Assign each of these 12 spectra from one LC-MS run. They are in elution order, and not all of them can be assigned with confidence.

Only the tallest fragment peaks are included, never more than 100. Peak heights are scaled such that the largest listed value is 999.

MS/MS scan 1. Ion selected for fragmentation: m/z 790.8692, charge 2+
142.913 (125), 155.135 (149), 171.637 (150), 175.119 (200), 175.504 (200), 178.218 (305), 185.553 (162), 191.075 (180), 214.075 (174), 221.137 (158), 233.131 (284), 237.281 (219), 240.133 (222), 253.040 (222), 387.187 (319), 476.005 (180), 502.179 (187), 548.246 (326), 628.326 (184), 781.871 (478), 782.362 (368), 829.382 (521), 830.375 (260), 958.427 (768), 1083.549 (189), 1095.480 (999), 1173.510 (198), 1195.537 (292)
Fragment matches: 175.119: y1 +R, 829.382: y6, 958.427: y7 +E, 1095.480: y8 +H, 548.246: y8²⁺, 387.187: b3 +EKE, 240.133: b2-H2O, 781.871: precursor-H2O²⁺, 782.362: precursor-NH3²⁺
Proposed peptide: EKEVHEQYEYAR
Certainty: fairly high
Source protein: 2TM domain-containing protein (Fjoh_1469, A5FJX3)
Measured neutral mass: 1579.724 Da
Order not shown by the fragments: E1-E3, Q7-A11

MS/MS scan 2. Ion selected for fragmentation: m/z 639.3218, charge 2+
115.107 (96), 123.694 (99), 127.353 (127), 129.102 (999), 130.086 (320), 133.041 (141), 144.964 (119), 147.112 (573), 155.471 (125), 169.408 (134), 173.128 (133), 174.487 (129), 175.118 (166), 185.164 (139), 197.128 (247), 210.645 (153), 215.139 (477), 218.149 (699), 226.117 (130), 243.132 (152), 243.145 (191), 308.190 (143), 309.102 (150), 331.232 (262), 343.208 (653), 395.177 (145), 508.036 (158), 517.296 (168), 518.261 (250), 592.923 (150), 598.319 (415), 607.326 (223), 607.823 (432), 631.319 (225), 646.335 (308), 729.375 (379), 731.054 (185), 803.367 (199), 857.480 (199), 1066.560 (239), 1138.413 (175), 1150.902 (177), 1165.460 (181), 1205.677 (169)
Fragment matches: 147.112: y1 +K, 218.149: y2 +A, 331.232: y3 +I, 517.296: y5 +GE, 646.335: y6 +E, 518.261: y9²⁺ +NKM(+15.99), 243.132: b2 +EL, 129.102: y1-H2O, 130.086: y1-NH3, 729.375: y7-CH4SO, 215.139: a2, 607.326: precursor-CH4SO²⁺
Proposed peptide: ELNKM(+15.99)EGEIAK
Certainty: high
Source protein: Caldesmon (Fjoh_4622, A5FB05)
Measured neutral mass: 1276.629 Da
Order not shown by the fragments: E1-L2, N3-M5, G7-E8

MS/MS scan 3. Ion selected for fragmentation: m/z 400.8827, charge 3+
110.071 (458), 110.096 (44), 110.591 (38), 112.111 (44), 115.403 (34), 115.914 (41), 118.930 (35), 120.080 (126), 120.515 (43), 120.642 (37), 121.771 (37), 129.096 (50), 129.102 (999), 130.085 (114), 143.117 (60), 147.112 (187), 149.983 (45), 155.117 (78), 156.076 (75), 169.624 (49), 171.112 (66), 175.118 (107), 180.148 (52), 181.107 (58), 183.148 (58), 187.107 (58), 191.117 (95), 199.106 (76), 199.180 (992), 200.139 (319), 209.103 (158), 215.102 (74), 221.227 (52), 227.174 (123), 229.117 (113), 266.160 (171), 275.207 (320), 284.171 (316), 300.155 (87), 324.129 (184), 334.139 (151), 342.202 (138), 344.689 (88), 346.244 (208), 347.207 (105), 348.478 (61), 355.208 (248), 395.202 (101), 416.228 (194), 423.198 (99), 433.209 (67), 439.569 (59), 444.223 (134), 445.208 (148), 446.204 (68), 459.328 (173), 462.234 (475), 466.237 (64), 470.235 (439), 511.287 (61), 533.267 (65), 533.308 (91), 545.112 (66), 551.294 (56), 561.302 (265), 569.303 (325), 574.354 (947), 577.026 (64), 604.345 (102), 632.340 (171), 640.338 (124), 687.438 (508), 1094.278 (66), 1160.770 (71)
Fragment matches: 147.112: y1 +K, 284.171: y2 +H, 355.208: y3 +A, 470.235: y4 +D, 569.303: y5 +V, 640.338: y6 +A, 200.139: b2 +KA, 347.207: b3 +F, 462.234: b4 +D, 561.302: b5 +V, 632.340: b6 +A, 129.102: y1-H2O, 130.085: y1-NH3, 266.160: y2-H2O, 551.294: y5-H2O, 444.223: b4-H2O, 445.208: b4-NH3, 533.308: a5, 604.345: a6, 324.129: internal-DAH, 334.139: internal-AFD, 423.198: internal-VDAH, 433.209: internal-AFDV, 110.071: imm H, 120.080: imm F
Proposed peptide: KAFDVAVDAHK
Certainty: high
Source protein: (P)ppGpp synthetase I, SpoT/RelA (Fjoh_2223, A5FHR5)
Measured neutral mass: 1199.626 Da
Order not shown by the fragments: K1-A2

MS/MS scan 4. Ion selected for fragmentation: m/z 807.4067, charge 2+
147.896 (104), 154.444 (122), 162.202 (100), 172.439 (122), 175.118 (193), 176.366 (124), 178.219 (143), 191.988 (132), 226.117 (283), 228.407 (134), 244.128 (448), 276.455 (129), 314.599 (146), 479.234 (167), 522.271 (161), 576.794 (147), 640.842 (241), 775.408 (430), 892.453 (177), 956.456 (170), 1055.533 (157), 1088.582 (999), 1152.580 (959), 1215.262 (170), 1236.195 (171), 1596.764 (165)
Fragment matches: 175.118: y1 +R, 956.456: y9, 1055.533: y10 +V, 1152.580: y11 +P, 576.794: y11²⁺, 640.842: y12²⁺ +K, 1088.582: y11-CH4SO, 775.408: precursor-CH4SO²⁺
Proposed peptide: FADKPVGTFSGGM(+15.99)KR
Certainty: fairly high
Source protein: ABC transporter related, ATPase component (Fjoh_1096, A5FKZ0)
Measured neutral mass: 1612.799 Da
Order not shown by the fragments: F1-D3, G7-K14

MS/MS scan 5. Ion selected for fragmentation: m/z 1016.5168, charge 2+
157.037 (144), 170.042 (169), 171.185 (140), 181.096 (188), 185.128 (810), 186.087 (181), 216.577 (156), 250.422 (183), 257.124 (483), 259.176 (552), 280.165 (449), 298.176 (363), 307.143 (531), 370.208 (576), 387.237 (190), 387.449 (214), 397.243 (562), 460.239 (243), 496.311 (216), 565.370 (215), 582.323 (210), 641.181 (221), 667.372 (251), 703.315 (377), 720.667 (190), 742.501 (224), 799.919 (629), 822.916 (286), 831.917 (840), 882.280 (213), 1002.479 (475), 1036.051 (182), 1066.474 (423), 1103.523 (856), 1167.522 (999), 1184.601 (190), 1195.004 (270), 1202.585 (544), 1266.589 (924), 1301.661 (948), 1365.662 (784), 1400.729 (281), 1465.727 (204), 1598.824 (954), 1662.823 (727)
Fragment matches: 307.143: y2 +C(+57.02)K, 1066.474: y9, 1167.522: y10 +T, 1266.589: y11 +V, 1365.662: y12 +V, 1662.823: y15 +PTV, 831.917: y15²⁺, 185.128: b2 +IA, 370.208: b4 +GQ, 667.372: b7 +PTV, 703.315: y6-CH4SO, 1002.479: y9-CH4SO, 1103.523: y10-CH4SO, 1202.585: y11-CH4SO, 1301.661: y12-CH4SO, 1400.729: y13-CH4SO, 1598.824: y15-CH4SO, 799.919: y15-CH4SO²⁺, 822.916: y15-H2O²⁺, 257.124: internal-AGQ, 280.165: internal-PTV-H2O, 298.176: internal-PTV, 397.243: internal-PTVV, 496.311: internal-PTVVV
Proposed peptide: IAGQPTVVVTGNKM(+15.99)NAQC(+57.02)K
Certainty: fairly high
Source protein: GldM (gldM, A5FIT0)
Measured neutral mass: 2031.019 Da
Order not shown by the fragments: I1-A2, G3-Q4, P5-V7, G11-Q17, C18-K19

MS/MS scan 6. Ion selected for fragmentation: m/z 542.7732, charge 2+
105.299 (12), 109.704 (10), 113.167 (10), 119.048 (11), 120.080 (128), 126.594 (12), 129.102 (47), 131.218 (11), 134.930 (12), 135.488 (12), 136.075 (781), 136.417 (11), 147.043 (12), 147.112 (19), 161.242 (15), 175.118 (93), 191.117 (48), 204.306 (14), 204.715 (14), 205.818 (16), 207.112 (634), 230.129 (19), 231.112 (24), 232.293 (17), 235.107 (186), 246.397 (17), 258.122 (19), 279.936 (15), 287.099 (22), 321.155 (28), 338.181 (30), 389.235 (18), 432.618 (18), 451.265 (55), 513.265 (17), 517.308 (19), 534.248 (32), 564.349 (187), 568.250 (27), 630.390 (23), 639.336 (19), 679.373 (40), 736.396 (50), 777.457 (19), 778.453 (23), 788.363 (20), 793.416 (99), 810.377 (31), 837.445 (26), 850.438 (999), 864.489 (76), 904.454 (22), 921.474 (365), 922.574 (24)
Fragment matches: 175.118: y1 +R, 338.181: y2 +Y, 451.265: y3 +L, 564.349: y4 +L, 679.373: y5 +D, 736.396: y6 +G, 793.416: y7 +G, 850.438: y8 +G, 921.474: y9 +A, 235.107: b2 +YA, 321.155: y2-NH3, 904.454: y9-NH3, 207.112: a2, 287.099: internal-GGGD, 136.075: imm Y
Proposed peptide: YAGGGDLLYR
Certainty: high
Source protein: Anti-sigma regulatory factor, serine/threonine protein kinase (Fjoh_3134, A5FF68)
Measured neutral mass: 1083.532 Da
Order not shown by the fragments: none
Further peaks fit a co-eluting peptide: FASFIDKVR (2+), giving 517.308: y4, 630.390: y5, 777.457: y6, 864.489: y7

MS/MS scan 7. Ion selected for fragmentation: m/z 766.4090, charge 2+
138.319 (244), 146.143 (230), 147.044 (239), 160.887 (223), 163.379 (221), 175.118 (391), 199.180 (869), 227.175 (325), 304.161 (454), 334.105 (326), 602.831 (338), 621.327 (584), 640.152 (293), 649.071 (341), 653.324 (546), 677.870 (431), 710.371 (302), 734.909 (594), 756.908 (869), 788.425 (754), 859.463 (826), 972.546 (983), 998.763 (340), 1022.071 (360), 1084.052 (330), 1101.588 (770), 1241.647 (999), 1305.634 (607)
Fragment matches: 175.118: y1 +R, 304.161: y2 +E, 788.425: y6, 859.463: y7 +A, 972.546: y8 +L, 1101.588: y9 +E, 1305.634: y11 +GM(+15.99), 653.324: y11²⁺, 227.175: b2 +IL, 1241.647: y11-CH4SO, 621.327: y11-CH4SO²⁺, 199.180: a2, 334.105: internal-GM(+15.99)E
Proposed peptide: ILGM(+15.99)ELANLKEER
Certainty: high
Source protein: Chaperone protein ClpB (clpB, A5FED1)
Measured neutral mass: 1530.803 Da
Order not shown by the fragments: G3-M4, N8-E11

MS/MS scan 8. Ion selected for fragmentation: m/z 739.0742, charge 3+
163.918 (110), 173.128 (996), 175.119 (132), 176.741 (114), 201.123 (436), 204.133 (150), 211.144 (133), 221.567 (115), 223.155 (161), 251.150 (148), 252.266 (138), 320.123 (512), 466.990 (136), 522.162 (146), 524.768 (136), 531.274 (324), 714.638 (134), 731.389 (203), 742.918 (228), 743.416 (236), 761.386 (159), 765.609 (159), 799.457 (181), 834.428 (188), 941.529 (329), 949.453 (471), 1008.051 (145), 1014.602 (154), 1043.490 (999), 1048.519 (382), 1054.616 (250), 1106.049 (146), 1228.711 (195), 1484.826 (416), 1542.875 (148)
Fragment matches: 834.428: y8, 949.453: y9 +D, 1048.519: y10 +V, 524.768: y10²⁺, 1484.826: y14, 742.918: y14²⁺, 799.457: y15²⁺ +I, 1008.051: y19²⁺, 201.123: b2 +TV, 731.389: b7, 941.529: b9 +PI, 1054.616: b10 +L, 173.128: a2, 211.144: internal-IP, 743.416: y14²⁺ iso1
Proposed peptide: TVSDSKIPILLVDNDKGSVSK
Certainty: fairly high
Source protein: ABC-2 type transporter, permease component (Fjoh_1095, A5FKY9)
Measured neutral mass: 2214.201 Da
Order not shown by the fragments: T1-V2, S3-K6, P8-I9, N14-K21

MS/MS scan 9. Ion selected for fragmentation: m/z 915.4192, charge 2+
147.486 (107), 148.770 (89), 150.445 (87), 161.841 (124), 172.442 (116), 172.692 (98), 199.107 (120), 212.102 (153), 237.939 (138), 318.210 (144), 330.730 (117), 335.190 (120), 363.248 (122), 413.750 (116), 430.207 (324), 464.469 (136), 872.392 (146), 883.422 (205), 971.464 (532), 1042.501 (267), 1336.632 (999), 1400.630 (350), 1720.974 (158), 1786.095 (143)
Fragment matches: 971.464: y7, 1042.501: y8 +A, 1400.630: y11 +PNM(+15.99), 430.207: b3 +KWD, 1336.632: y11-CH4SO, 883.422: precursor-CH4SO²⁺
Proposed peptide: KWDPNM(+15.99)APYIYMER
Certainty: low
Measured neutral mass: 1828.824 Da

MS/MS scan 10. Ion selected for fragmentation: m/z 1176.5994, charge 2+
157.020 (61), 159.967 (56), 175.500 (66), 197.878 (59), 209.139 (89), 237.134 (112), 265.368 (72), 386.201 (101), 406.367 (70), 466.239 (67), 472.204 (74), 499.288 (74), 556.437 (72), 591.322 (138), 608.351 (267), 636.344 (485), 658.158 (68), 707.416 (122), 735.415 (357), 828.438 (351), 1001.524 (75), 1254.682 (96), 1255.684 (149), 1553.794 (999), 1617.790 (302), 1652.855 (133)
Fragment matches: 1617.790: y15, 386.201: b4, 499.288: b5 +L, 636.344: b6 +H, 735.415: b7 +V, 828.438: y8-CH4SO, 1254.682: y12-CH4SO, 1553.794: y15-CH4SO, 1652.855: y16-CH4SO, 608.351: a6, 707.416: a7, 466.239: internal-TNLH
Proposed peptide: GITNLHVPSDVIVDASM(+15.99)PAMIR
Certainty: very low
Runners-up: GITNLHVPSDVIVDASMPAM(+15.99)IR (very low)
The doubt is over which residue is modified.
Measured neutral mass: 2351.184 Da

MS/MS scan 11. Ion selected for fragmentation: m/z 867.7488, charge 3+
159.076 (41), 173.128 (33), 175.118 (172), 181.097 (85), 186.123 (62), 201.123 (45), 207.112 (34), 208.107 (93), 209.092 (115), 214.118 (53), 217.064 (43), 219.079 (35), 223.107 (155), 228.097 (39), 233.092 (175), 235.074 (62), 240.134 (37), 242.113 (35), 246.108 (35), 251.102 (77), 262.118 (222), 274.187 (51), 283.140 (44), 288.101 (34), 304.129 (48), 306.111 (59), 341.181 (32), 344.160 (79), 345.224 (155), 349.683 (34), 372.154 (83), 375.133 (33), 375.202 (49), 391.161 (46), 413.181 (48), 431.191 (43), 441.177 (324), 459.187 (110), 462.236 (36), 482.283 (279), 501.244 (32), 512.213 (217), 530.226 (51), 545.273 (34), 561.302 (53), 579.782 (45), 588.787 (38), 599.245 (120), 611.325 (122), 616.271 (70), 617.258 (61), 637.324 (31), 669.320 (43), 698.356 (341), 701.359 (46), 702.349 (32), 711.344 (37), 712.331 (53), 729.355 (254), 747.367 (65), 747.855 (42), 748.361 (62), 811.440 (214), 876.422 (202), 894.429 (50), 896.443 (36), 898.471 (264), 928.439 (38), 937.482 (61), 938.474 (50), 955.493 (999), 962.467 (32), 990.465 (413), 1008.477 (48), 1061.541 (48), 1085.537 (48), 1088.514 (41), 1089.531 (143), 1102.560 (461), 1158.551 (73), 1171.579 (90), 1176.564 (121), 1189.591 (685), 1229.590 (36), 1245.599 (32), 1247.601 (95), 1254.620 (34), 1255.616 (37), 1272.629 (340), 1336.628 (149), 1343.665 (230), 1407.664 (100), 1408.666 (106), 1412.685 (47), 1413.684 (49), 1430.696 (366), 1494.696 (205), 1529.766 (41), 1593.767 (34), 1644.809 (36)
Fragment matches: 175.118: y1 +R, 274.187: y2 +V, 345.224: y3 +A, 482.283: y4 +H, 611.325: y5 +E, 698.356: y6 +S, 349.683: y6²⁺, 811.440: y7 +L, 898.471: y8 +S, 955.493: y9 +G, 1102.560: y10 +F, 1189.591: y11 +S, 1336.628: y12 +M(+15.99), 1407.664: y13 +A, 1494.696: y14 +S, 747.855: y14²⁺, 1593.767: y15 +V, 747.367: b7, 894.429: b8 +F, 1008.477: b9 +N, 937.482: y9-H2O, 938.474: y9-NH3, 1085.537: y10-NH3, 1171.579: y11-H2O, 1272.629: y12-CH4SO, 1343.665: y13-CH4SO, 1430.696: y14-CH4SO, 1529.766: y15-CH4SO, 208.107: b2-H2O, 209.092: b2-NH3, 372.154: b3-NH3, 459.187: b4-NH3, 530.226: b5-NH3, 616.271: b6-H2O, 617.258: b6-NH3, 729.355: b7-H2O, 876.422: b8-H2O, 990.465: b9-H2O, 1089.531: b10-H2O, 1176.564: b11-H2O, 1247.601: b12-H2O, 159.076: internal-SA, 173.128: internal-SL-CO, 186.123: internal-NV-CO, 201.123: internal-SL, 214.118: internal-NV, 217.064: internal-M(+15.99)S-H2O, 219.079: internal-AM(+15.99), 223.107: internal-YS-CO, 228.097: internal-SAS-H2O, 233.092: internal-YS-H2O, 235.074: internal-M(+15.99)S, 246.108: internal-SAS, 251.102: internal-YS, 262.118: internal-FN, 288.101: internal-SAM(+15.99)-H2O, 306.111: internal-SAM(+15.99), 375.202: internal-LFN, 462.236: internal-SLFN, 748.361: y14²⁺ iso1, 1408.666: y13 iso1
Proposed peptide: QPYSASLFNVSAM(+15.99)SFGSLSEHAVR
Certainty: high
Source protein: Ferredoxin-dependent glutamate synthase (Fjoh_2409, A5FH79)
Measured neutral mass: 2600.225 Da
Order not shown by the fragments: Q1-L7

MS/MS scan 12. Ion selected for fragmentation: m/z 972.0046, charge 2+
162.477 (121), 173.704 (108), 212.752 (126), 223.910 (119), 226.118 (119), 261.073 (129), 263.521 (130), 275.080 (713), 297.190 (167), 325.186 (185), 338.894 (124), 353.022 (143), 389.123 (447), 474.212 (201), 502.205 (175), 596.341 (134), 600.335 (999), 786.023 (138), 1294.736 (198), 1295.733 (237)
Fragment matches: 600.335: y5, 1294.736: y13, 275.080: b2 +NC(+57.02), 389.123: b3 +N, 502.205: b4 +I, 474.212: a4, 226.118: internal-PQ, 325.186: internal-VPQ, 1295.733: y13 iso1
Proposed peptide: NC(+57.02)NIFPGAVISAVPQDLK
Certainty: fairly high
Source protein: Acyl-(Acyl-carrier-protein)--UDP-N-acetylglucosamine O-acyltransferase (Fjoh_2902, A5FFU0)
Measured neutral mass: 1941.995 Da
Order not shown by the fragments: N1-C2, P6-V13, P14-K18

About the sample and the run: Sample source (organism): Flavobacterium johnsoniae UW101. Recorded for this sample: strain: UW101; extract: SDS-PAGE gel bands, trypsin digest. Proteolysis: trypsin. These spectra were measured on Orbitrap Fusion Lumos.